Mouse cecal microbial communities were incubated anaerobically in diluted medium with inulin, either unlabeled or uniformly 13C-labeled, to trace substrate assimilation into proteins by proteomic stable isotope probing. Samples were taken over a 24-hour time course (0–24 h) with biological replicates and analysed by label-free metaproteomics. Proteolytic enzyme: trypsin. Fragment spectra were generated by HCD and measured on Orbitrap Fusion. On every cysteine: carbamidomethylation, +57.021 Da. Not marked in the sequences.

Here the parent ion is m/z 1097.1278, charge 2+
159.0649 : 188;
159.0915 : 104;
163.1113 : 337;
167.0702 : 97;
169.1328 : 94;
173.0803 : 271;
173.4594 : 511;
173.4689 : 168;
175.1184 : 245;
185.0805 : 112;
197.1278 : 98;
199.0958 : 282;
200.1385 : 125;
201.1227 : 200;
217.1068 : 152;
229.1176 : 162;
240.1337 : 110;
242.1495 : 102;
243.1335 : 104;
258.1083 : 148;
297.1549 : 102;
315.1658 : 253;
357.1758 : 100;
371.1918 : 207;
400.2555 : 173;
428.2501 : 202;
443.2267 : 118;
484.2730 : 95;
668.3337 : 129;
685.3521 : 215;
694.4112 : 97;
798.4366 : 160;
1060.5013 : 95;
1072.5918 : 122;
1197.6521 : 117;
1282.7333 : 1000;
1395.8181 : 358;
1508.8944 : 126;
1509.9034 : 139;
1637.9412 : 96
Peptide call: ISNIQEILPILEQLVQTGGK
Match confidence: 0.90
Lower-ranked matches: nothing close
Elemental formula: C98H169N25O31
Calculated monoisotopic mass: 2192.2416 Da
Error: -0.3 ppm
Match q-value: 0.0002
Measured neutral mass: 2192.241 Da
Peak labels: 201.1227 (b2) | 297.1549 (b3-H2O) | 315.1658 (b3) | 371.1918 (IQE internal) | 400.2555 (a4) | 428.2501 (b4) | 443.2267 (SNIQ internal) | 484.2730 (IQEI internal) | 685.3521 (b6) | 694.4112 (PILEQL internal) | 798.4366 (b7) | 1072.5918 (y10) | 1282.7333 (y12) | 1395.8181 (y13) | 1508.8944 (y14) | 1509.9034 (y14 iso1) | 1637.9412 (y15)